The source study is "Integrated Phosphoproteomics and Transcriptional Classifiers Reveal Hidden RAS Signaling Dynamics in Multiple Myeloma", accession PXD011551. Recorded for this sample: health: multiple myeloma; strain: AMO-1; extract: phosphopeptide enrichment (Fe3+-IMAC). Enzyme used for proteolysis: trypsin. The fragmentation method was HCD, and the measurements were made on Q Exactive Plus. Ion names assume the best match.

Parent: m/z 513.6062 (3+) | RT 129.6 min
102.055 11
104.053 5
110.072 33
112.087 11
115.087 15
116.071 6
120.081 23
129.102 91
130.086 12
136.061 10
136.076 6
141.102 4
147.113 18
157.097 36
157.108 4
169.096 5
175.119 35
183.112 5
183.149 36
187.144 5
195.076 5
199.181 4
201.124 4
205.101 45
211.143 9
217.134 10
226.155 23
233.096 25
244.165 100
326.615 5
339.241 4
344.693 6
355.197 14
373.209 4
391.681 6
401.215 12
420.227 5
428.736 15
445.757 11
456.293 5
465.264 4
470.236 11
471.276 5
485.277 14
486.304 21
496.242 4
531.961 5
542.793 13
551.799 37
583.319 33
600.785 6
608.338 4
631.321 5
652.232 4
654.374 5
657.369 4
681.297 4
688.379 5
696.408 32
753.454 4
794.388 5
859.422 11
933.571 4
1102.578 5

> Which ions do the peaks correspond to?
* 147.113 = y1
* 244.165 = y2
* 373.209 = y3
* 600.785 = y10++
* 226.155 = b2
* 339.241 = b3
* 688.379 = b6
* 344.693 = b6++
* 129.102 = y1-H2O
* 130.086 = y1-NH3
* 355.197 = y3-H2O
* 654.374 = y6-H3PO4
* 753.454 = y7-H3PO4
* 445.757 = y8-H3PO4++
* 1102.578 = y10-H3PO4
* 551.799 = y10-H3PO4++
* 608.338 = y11-H3PO4++
* 428.736 = b8-H3PO4++
* 485.277 = b9-H3PO4++
* 102.055 = imm E
* 110.072 = imm H

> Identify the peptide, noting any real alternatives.
KPLPDHVS[Phospho]IVEPK (very strong)

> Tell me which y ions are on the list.
y1, y2, y3 and y10.

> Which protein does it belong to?
Small ribosomal subunit protein uS3 (RPS3, P23396), residues 202 to 214.